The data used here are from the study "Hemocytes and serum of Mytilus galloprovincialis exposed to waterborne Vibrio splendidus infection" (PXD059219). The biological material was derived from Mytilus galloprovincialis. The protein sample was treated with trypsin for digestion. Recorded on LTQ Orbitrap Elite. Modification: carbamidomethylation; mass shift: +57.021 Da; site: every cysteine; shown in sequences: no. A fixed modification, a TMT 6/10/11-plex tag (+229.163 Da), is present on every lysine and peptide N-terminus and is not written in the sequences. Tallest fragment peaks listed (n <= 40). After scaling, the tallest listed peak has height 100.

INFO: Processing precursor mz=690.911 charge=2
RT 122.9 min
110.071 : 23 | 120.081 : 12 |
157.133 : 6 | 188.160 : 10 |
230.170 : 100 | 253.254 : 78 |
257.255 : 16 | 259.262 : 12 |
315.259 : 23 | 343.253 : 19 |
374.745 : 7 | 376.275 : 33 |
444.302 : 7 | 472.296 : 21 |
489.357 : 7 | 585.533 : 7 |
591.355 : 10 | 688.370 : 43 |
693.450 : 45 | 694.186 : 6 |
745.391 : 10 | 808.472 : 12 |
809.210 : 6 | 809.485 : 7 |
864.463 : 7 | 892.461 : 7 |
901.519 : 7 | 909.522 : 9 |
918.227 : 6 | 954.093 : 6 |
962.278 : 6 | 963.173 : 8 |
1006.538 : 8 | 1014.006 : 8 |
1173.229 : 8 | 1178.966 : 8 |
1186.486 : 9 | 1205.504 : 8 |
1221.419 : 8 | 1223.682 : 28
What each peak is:
y1	376.275
y2	489.357
y4	693.450
y5	808.472
y6	909.522
b1	343.253
b2	472.296
b4	688.370
b5	745.391
b6	892.461
a1	315.259
a2	444.302
a6	864.463
imm. F	120.081
cleaved tag	230.170
First choice: IETN(+0.98)GFLK
Estimated probability: 0.99
Lower-ranked matches: none
Modifications: deamidation on N4 | Formula: C58[13C]8H107N11[15N]2O18 | Theoretical neutral mass: 1379.8066 Da | Protein match: Laminin, alpha 3/5 (MGAL_10B077704, A0A8B6G9Q8) | Location: 2976-2983 | Taxon: Mytilus galloprovincialis | Measured neutral mass: 1379.807 Da